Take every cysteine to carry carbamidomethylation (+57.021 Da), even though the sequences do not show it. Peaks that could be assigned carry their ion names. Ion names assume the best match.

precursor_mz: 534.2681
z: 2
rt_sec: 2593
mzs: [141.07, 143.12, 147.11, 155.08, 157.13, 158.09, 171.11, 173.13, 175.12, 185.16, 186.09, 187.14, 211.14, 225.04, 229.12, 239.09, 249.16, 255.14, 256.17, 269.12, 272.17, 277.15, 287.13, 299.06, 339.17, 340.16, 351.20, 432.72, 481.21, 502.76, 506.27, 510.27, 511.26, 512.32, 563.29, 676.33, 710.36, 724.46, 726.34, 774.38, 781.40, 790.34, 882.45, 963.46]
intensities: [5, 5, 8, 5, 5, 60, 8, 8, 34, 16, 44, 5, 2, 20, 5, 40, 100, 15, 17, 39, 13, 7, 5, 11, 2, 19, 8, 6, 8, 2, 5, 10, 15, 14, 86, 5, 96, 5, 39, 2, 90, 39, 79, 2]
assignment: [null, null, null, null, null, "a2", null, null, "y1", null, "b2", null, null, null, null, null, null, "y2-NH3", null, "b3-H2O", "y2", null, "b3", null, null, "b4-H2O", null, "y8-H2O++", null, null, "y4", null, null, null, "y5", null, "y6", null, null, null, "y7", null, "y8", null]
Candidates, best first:
- NATAFGFSPR | 0.99
Modified residues: none
Error: +1.9 ppm
Share of listed intensity explained: 59%
Bond coverage: 7 of 9
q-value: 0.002
Residues the ladder does not order: N1-A2, F7-S8

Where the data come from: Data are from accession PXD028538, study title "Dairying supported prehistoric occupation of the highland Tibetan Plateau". Proteolysis was carried out with trypsin. The instrument used was Q Exactive.